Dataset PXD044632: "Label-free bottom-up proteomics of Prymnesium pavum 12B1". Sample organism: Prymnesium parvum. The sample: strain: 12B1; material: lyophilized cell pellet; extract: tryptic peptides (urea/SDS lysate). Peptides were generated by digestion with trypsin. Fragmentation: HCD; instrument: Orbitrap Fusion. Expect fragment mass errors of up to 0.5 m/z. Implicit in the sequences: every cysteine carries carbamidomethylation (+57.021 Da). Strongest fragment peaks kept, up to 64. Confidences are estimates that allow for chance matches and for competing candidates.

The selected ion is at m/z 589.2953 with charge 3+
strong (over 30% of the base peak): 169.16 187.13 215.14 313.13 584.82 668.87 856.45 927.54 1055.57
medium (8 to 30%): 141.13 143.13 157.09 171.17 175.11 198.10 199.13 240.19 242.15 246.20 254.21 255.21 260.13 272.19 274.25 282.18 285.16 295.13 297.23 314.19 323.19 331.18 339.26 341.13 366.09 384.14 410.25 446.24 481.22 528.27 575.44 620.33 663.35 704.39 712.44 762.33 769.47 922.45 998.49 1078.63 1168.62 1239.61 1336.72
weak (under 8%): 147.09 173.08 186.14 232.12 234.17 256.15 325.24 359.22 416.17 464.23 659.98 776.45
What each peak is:
175.11: y1 +R
246.20: y2 +A
575.44: y5 +SLE
712.44: y6 +H
769.47: y7 +G
856.45: y8 +S
927.54: y9 +A
464.23: y9 2+
998.49: y10 +A
1055.57: y11 +G
1168.62: y12 +I
584.82: y12 2+
1239.61: y13 +A
620.33: y13 2+
1336.72: y14 +P
668.87: y14 2+
704.39: y15 2+ +A
776.45: y17 2+ +GS
215.14: b2 +VD
272.19: b3 +G
359.22: b4 +S
157.09: y1-H2O
659.98: y14-H2O 2+
254.21: b3-H2O
341.13: b4-H2O
187.13: a2
331.18: a4
Candidates, best first: {"VDGSAPAIGAASGHSLEAR": "99%"}
Modified residues: none
Chemical formula: C73H120N24O27
Theoretical neutral mass: 1764.8755 Da
Share of listed intensity explained: 54%
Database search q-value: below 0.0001
From protein: LOV domain-containing protein (AB1Y20_009768, A0AB34K2J2)
Protein's organism: Prymnesium parvum